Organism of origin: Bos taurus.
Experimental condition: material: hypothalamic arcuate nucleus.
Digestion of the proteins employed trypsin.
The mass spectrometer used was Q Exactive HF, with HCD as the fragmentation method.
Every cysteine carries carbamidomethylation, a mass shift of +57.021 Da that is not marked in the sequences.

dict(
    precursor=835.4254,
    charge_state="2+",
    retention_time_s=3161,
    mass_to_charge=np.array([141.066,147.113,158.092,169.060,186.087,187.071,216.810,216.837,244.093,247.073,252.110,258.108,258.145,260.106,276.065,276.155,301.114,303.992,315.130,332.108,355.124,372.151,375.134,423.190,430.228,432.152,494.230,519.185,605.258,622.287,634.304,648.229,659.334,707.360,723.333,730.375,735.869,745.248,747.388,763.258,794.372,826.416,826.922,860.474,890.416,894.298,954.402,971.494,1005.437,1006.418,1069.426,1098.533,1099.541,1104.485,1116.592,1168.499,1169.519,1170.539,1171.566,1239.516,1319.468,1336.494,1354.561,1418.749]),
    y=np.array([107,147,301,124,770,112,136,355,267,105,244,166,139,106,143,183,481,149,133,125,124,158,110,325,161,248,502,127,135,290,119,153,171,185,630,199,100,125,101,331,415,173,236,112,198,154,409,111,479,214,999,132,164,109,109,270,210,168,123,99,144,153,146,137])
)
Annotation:
mz,ion
147.113,y1
258.145,y2-H2O
276.155,y2
634.304,y5
707.360,y12²⁺
735.869,y13²⁺
747.388,y6
826.416,precursor-H2O²⁺
826.922,precursor-H2O²⁺ M+1
860.474,y7
971.494,y8-NH3
1116.592,y9
Best hit: AGAGPAEQQLLQETEK (strong, 90%)
Formula: C70H116N20O27; Precursor mass error: +2.6 ppm; Bond coverage: 8 of 15; Observed mass: 1668.836 Da; Order not shown by the fragments: A1-A3, P5-E7, Q12-T14
Apparently also in the isolation window: NADMSEDMQQDAVDCATQAM[Oxidation]EK [z=3] - b2 186.087, b3 301.114, y3 423.190, b4 432.152, y4 494.230, b5 519.185, y5 622.287, b6 648.229, y6 723.333, b7 763.258, y7 794.372, b8 894.298, y8 954.402, y9 1069.426, y10 1168.499, y12 1354.561